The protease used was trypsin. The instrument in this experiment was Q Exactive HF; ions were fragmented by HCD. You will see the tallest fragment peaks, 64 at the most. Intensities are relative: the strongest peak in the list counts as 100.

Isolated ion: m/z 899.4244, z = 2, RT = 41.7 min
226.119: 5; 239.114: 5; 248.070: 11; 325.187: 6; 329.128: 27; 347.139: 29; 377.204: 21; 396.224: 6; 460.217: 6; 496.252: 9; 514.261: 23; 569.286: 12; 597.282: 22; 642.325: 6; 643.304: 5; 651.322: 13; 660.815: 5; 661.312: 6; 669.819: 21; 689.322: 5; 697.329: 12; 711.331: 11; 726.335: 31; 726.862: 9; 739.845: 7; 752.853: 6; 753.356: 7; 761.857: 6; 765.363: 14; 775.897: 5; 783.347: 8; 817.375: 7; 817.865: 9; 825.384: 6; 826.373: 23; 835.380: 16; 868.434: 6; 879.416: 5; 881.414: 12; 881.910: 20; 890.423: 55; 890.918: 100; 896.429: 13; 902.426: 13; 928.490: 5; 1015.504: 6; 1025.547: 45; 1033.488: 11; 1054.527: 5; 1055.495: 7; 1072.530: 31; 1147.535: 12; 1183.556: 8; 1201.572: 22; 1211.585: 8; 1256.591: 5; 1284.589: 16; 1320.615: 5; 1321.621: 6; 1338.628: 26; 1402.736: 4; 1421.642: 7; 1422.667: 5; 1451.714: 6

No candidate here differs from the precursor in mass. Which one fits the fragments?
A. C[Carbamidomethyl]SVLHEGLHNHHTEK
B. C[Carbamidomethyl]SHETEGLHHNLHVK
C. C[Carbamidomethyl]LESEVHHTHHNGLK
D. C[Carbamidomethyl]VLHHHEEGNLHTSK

A: C[Carbamidomethyl]SVLHEGLHNHHTEK. The number of matched b and y ions is 24 for A, 3 for B, 1 for C and 1 for D.

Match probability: 99%
Fragment matches:
239.114 internal-HT
248.070 b2
329.128 b3-H2O
347.139 b3
377.204 y3
496.252 y4-H2O
514.261 y4
569.286 a5
597.282 b5
651.322 y5
660.815 y11-H2O^2
661.312 y11-NH3^2
669.819 y11^2
711.331 b12^2
752.853 b13-H2O^2
753.356 b13-H2O^2 13C
761.857 b13^2
765.363 y6
775.897 y13^2
783.347 b7
817.375 b14-H2O^2
817.865 b14-NH3^2
826.373 b14^2
868.434 a8
890.423 precursor-H2O^2
890.918 precursor-NH3^2
896.429 b8
902.426 y7
1015.504 y8
1033.488 b9
1054.527 y9-H2O
1055.495 y9-NH3
1072.530 y9
1147.535 b10
1183.556 y10-H2O
1201.572 y10
1256.591 a11
1284.589 b11
1320.615 y11-H2O
1321.621 y11-H2O 13C
1338.628 y11
1421.642 b12
1451.714 y12